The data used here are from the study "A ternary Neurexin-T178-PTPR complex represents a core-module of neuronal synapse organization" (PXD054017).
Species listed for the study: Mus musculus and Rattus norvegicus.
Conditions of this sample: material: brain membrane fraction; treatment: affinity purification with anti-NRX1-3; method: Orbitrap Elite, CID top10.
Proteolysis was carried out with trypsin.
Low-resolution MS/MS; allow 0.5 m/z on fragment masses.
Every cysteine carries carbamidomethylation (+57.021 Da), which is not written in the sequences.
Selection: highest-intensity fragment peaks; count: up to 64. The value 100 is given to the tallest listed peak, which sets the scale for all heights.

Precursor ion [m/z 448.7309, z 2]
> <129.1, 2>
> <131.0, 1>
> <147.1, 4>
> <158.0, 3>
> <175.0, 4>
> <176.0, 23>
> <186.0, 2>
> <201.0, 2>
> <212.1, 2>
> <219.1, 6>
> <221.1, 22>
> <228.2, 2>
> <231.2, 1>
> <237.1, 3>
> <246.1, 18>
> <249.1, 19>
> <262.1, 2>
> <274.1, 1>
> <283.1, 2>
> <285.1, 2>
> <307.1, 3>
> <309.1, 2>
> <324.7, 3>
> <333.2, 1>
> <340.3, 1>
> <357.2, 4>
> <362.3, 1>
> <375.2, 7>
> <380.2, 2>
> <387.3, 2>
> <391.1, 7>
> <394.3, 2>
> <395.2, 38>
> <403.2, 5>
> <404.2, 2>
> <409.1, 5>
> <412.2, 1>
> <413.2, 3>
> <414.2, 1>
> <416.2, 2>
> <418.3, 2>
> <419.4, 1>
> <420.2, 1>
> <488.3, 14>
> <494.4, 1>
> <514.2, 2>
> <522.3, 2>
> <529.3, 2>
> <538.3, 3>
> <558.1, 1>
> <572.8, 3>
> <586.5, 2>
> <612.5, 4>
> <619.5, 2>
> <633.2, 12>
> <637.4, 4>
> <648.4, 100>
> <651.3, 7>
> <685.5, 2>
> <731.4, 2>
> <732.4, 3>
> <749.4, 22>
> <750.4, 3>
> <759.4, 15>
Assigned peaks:
648.4: y5
221.1: a2
749.4: y6
249.1: b2
246.1: y2
488.3: y4
633.2: b5-H2O
375.2: y3
651.3: b5
391.1: b3-H2O
409.1: b3
147.1: y1
357.2: y3-H2O
324.7: y5++
522.3: b4
Peptide candidates:
1. FTCIEVK, probability 0.99
Modified residues: only the fixed ones
Molecular formula: C40H65N9O12S
Calculated monoisotopic mass: 895.4473 Da
Error: -0.1 ppm
Matched intensity: 58%
Bonds covered: 6 of 6
Measured neutral mass: 895.447 Da
Residues the ladder does not order: none